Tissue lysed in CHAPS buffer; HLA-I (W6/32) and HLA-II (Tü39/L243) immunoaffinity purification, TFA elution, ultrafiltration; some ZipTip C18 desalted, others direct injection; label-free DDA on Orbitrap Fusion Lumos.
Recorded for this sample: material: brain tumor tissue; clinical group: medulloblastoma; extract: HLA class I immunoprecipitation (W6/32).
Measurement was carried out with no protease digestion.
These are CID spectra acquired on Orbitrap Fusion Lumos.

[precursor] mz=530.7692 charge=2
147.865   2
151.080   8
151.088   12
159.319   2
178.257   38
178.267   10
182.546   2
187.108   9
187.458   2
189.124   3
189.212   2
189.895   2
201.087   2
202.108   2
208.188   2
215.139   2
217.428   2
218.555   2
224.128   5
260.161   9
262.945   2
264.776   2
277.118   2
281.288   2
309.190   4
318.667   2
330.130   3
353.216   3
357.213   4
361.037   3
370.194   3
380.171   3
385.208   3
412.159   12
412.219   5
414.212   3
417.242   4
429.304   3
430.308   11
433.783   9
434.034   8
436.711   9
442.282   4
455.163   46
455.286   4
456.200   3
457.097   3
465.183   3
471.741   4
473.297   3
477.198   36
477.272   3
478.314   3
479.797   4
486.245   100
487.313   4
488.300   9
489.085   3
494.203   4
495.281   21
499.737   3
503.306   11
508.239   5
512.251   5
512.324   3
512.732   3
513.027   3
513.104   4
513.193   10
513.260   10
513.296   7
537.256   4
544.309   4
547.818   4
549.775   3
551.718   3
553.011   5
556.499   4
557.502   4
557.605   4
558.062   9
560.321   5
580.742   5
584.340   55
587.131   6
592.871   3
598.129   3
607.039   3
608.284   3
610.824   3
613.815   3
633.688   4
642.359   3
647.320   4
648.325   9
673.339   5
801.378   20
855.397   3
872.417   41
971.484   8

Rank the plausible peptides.
AEEFPNLAVA
Certainty: firm, 99%

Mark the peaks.
m/z 189.124: y2
m/z 201.087: b2
m/z 260.161: y3
m/z 330.130: b3
m/z 477.198: b4
m/z 584.340: y6
m/z 801.378: b7
m/z 872.417: b8
m/z 971.484: b9

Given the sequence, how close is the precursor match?
Theoretical m/z 530.7691; mass error +0.2 ppm.